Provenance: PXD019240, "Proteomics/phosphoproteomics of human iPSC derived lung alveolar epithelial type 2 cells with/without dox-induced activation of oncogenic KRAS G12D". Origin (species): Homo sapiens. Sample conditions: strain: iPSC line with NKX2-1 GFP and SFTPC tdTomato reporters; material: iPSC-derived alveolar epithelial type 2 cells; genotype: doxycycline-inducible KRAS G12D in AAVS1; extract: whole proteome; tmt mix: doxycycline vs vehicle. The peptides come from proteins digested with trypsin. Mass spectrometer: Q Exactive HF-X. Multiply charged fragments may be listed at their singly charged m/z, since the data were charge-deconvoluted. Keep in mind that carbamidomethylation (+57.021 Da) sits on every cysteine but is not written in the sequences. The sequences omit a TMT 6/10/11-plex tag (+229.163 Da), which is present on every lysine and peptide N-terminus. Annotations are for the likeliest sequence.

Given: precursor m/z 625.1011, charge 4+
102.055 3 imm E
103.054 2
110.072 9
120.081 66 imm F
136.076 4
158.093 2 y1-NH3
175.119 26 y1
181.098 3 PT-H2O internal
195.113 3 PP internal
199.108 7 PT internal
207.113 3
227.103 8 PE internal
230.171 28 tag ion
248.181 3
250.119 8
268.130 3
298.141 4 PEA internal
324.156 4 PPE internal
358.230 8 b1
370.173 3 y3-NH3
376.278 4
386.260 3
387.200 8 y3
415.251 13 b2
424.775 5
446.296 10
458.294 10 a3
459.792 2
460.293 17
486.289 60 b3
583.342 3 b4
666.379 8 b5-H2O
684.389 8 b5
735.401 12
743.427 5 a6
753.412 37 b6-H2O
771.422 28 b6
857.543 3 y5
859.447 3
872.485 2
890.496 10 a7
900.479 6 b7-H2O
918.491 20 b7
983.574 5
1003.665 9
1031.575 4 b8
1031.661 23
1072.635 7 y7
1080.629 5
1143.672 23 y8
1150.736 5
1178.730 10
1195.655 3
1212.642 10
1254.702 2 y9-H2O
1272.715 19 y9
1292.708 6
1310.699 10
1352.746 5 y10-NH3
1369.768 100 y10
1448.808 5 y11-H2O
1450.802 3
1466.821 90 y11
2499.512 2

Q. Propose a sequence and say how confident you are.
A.
* QGAPTSFLPPEASQLKPDR | 99%

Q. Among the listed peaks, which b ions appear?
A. b1, b2, b3, b4, b5, b6, b7 and b8.

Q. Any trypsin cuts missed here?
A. No site was missed.